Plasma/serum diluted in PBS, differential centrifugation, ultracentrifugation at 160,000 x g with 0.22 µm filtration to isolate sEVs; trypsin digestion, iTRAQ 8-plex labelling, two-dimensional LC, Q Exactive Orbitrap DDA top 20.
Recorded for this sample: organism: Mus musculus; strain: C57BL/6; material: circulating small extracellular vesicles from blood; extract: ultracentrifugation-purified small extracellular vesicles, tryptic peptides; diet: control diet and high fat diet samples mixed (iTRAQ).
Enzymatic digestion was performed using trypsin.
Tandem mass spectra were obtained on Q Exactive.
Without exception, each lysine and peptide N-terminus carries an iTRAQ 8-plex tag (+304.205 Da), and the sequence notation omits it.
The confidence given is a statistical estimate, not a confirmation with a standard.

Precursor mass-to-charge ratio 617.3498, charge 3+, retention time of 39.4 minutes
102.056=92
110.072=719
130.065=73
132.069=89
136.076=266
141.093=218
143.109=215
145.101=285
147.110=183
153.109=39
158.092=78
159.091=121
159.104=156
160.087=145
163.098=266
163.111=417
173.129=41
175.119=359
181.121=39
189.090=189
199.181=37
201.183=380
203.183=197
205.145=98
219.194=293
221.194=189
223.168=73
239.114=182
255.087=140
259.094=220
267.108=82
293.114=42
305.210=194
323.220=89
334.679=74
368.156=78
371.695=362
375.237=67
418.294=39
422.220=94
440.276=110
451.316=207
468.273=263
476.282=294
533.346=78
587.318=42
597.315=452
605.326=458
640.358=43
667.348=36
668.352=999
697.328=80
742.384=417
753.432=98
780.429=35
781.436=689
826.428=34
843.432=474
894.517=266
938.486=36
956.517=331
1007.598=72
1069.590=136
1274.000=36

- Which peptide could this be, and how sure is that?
  #1 YEALLLTHETSIR | very strong

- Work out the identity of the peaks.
  E immonium 102.056, H immonium 110.072, Y immonium 136.076, y1-NH3 158.092, y1 175.119, int(TH) 239.114, int(HE) 267.108, tag ion 305.210, int(THE) 368.156, y6++ 371.695, y3 375.237, y7++ 422.220, a1 440.276, b1 468.273, y4 476.282, y5-H2O 587.318, b2 597.315, y5 605.326, a3 640.358, b3 668.352, y6 742.384, b4 781.436, y7 843.432, b5 894.517, y8 956.517, b6 1007.598, y9 1069.590

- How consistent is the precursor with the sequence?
  The error is +1.3 ppm, given a calculated m/z of 617.3490.